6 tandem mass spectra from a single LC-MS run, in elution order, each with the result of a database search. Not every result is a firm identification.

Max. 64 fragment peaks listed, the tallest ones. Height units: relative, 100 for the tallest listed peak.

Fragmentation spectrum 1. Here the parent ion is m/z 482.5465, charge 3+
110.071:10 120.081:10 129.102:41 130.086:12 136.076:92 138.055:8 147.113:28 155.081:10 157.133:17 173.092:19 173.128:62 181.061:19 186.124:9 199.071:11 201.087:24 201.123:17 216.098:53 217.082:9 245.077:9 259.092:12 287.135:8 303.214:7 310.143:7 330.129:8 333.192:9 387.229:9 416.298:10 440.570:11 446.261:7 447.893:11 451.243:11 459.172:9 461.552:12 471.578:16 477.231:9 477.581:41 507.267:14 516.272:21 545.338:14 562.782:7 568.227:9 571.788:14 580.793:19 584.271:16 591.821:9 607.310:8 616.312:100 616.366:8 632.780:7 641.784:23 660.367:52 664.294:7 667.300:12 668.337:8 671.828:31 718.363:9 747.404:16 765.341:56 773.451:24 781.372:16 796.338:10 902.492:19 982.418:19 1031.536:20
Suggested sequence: YDGKWEVEEM(+31.99)K (confidence 75%)
Precursor neutral mass: 1444.618 Da
Assigned peaks: y_1 147.113, y_2 310.143, y_4 568.227, y_5 667.300, y_6 796.338, y_7 982.418, y_9^2+ 584.271, y_10^2+ 641.784, y_1-18 129.102, y_1-17 130.086, y_10-18^2+ 632.780, immonium Y 136.076

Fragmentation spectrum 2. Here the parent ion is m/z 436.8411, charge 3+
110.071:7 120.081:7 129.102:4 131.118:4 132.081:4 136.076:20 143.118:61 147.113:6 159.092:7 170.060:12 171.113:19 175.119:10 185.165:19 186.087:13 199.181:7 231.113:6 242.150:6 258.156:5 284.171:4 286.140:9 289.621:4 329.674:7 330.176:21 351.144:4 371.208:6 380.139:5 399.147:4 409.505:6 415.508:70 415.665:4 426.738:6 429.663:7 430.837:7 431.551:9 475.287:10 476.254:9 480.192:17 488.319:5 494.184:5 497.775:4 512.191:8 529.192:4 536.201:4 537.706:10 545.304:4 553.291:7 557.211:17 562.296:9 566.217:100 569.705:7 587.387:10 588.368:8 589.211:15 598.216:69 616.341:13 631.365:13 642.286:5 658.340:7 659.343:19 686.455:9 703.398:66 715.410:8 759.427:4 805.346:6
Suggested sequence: LGDLYEEEM(+15.99)R, carrying a calcium ion in place of two protons (+37.947 Da) at an undetermined site (confidence 90%)
Precursor neutral mass: 1307.501 Da
Assigned peaks: y_1 175.119, y_7^2+ 512.191, y_8^2+ 569.705, y_8^3+ 380.139, y_9^2+ 598.216, y_9^3+ 399.147, b_2 171.113, b_3 286.140, y_2-64 258.156, y_7-64^2+ 480.192, y_8-64^2+ 537.706, y_9-64^2+ 566.217, y_9-18^2+ 589.211, a_2 143.118, precursor-64^3+ 415.508, precursor-18^3+ 430.837, immonium Y 136.076

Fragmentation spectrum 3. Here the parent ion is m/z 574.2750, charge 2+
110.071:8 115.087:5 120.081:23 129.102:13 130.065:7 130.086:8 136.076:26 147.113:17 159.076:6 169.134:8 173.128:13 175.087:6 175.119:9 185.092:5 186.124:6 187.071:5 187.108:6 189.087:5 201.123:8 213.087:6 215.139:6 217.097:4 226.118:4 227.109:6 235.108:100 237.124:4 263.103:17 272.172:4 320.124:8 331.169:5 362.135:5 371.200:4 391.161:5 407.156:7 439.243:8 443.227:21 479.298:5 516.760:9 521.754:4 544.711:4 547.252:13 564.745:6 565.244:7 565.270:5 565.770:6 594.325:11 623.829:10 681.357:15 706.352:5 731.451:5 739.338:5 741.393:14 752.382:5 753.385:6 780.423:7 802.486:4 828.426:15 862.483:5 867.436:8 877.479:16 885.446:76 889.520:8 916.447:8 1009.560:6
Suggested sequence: DFGSFDK(+57.02)FK (confidence 70%)
Precursor neutral mass: 1146.535 Da
Assigned peaks: y_1 147.113, y_3 479.298, y_4 594.325, y_5 741.393, y_5^2+ 371.200, y_6 828.426, y_7 885.446, y_7^2+ 443.227, y_8^2+ 516.760, b_2 263.103, b_3 320.124, b_4 407.156, y_1-18 129.102, y_1-17 130.086, y_7-18 867.436, a_2 235.108, precursor-18^2+ 565.270, immonium F 120.081, precursor-18^2+ isotope 565.770

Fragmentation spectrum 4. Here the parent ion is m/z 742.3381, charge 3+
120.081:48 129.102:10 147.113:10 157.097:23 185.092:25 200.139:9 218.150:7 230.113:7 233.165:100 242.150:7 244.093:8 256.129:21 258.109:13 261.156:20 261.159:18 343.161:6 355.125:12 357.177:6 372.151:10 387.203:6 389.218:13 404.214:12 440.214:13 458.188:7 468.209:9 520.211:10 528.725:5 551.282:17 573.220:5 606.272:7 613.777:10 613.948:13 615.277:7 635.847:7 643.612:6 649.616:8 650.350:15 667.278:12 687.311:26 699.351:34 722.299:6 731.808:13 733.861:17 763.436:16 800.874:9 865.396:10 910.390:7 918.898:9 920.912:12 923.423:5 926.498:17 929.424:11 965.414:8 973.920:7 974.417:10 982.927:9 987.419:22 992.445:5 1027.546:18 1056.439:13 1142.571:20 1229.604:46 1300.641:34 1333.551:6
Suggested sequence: no confident match
Precursor neutral mass: 2223.992 Da

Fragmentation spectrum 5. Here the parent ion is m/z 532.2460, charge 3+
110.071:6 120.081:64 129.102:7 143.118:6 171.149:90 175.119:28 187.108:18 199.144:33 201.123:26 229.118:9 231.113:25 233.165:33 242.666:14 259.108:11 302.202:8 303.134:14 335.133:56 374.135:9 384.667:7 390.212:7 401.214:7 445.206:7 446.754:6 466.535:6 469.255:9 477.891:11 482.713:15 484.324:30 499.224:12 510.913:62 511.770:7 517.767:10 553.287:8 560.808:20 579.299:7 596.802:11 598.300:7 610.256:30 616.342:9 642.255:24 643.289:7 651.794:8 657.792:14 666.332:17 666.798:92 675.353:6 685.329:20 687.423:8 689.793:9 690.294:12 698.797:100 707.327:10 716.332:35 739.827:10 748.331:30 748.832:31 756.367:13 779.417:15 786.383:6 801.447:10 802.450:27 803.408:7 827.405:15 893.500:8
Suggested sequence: VVIGM(+15.99)DVAASEFFR with a calcium ion in place of two protons (+37.947 Da); the site is not settled (confidence 90%)
Precursor neutral mass: 1593.716 Da
Assigned peaks: y_1 175.119, y_3 469.255, y_4 598.300, y_5 685.329, y_6 756.367, y_7 827.405, y_11^2+ 642.255, y_12^2+ 698.797, y_13^2+ 748.331, y_13^3+ 499.224, b_2 199.144, y_11-64^2+ 610.256, y_12-64^2+ 666.798, y_12-18^2+ 689.793, y_13-64^2+ 716.332, a_2 171.149, precursor-64^3+ 510.913, immonium F 120.081, y_12-18^2+ isotope 690.294, y_13^2+ isotope 748.832

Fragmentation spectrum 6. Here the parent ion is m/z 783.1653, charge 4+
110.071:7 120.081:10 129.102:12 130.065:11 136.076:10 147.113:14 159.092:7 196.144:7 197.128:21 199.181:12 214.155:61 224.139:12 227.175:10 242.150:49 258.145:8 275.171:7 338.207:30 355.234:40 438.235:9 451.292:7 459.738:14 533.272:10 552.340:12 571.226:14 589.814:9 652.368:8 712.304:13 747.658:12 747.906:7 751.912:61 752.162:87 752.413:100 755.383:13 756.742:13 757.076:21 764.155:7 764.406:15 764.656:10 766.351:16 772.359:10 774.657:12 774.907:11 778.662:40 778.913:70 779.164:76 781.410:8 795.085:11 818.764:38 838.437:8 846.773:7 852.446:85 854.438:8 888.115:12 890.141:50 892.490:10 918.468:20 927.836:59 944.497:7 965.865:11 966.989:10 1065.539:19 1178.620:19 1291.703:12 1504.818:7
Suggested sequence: QLLLTADDRVNP(+15.99)C(+57.02)IGGVILFHETLYQK (confidence 65%)
Precursor neutral mass: 3128.632 Da
Assigned peaks: y_1 147.113, y_2 275.171, y_3 438.235, y_5 652.368, y_6 781.410, y_7 918.468, y_7^2+ 459.738, y_8 1065.539, y_8^2+ 533.272, y_9 1178.620, y_9^2+ 589.814, y_10 1291.703, y_13 1504.818, y_22^3+ 854.438, y_23^3+ 888.115, b_2 242.150, b_3 355.234, y_1-18 129.102, y_2-17 258.145, b_2-18 224.139, b_3-17 338.207, b_4-17 451.292, b_5-17 552.340, b_8-18 852.446, a_2 214.155, precursor-18^4+ 778.662, precursor-17^4+ 778.913, internal-LL-28 199.181, internal-LL 227.175, immonium H 110.071, immonium F 120.081, immonium Y 136.076, precursor-17^4+ isotope 779.164

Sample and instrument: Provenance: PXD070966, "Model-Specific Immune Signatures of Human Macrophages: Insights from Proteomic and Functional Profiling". The biological source of the sample is Homo sapiens. Experimental condition: material: PBMC-derived macrophages; treatment: IFN-gamma; dose: 10 ng/mL; time: 48 h; medium: RPMI-1640 with 5% human serum and M-CSF. Digestion enzyme: trypsin. Precursors were fragmented using HCD; instrument: Orbitrap Exploris 480.